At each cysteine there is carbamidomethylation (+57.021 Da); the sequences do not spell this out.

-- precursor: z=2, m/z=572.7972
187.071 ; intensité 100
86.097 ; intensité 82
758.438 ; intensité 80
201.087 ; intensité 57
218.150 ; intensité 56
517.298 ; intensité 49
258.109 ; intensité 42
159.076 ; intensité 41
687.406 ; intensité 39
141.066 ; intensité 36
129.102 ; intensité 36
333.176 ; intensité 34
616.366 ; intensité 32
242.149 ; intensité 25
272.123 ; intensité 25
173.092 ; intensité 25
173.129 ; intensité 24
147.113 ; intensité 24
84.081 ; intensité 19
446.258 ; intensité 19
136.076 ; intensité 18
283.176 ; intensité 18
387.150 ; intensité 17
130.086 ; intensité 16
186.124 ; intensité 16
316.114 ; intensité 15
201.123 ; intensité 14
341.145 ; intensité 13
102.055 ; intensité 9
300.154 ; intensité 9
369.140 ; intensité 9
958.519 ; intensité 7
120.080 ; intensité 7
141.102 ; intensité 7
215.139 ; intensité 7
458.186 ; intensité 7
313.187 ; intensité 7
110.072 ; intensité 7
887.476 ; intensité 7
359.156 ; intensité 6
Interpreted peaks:
* 147.113 = y1
* 218.150 = y2
* 333.176 = y3
* 446.258 = y4
* 517.298 = y5
* 616.366 = y6
* 687.406 = y7
* 758.438 = y8
* 887.476 = y9
* 958.519 = y10
* 187.071 = b2
* 258.109 = b3
* 387.150 = b4
* 458.186 = b5
* 129.102 = y1-H2O
* 130.086 = y1-NH3
* 201.123 = y2-NH3
* 369.140 = b4-H2O
* 159.076 = a2
* 359.156 = a4
* 173.092 = internal-AE-CO
* 201.087 = internal-AE
* 242.149 = internal-AAV
* 272.123 = internal-AEA
* 300.154 = internal-ALD
* 313.187 = internal-AAVA
* 316.114 = internal-DAE
* 84.081 = immonium K-NH3
* 86.097 = immonium L/I
* 102.055 = immonium E
Possible sequences:
1. ADAEAAVALDAK, 0.99
Formula: C48H81N13O19; Monoisotopic mass: 1143.5772 Da; Explained intensity: 85%; Backbone bonds with an ion: 10 of 11; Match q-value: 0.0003; Order not fixed by the main ion series: A1-D2

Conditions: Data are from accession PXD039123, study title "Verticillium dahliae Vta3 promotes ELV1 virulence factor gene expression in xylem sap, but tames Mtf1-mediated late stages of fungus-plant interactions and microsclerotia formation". The sample material stems from Verticillium dahliae JR2. Experimental condition: strain: JR2; material: mycelium; medium: potato dextrose medium; time: 5 days growth; extract: GFP-Trap pull-down eluate. Proteolysis was carried out with trypsin. The data come from Q Exactive HF. Multiply charged fragments may be listed at their singly charged m/z, since the data were charge-deconvoluted.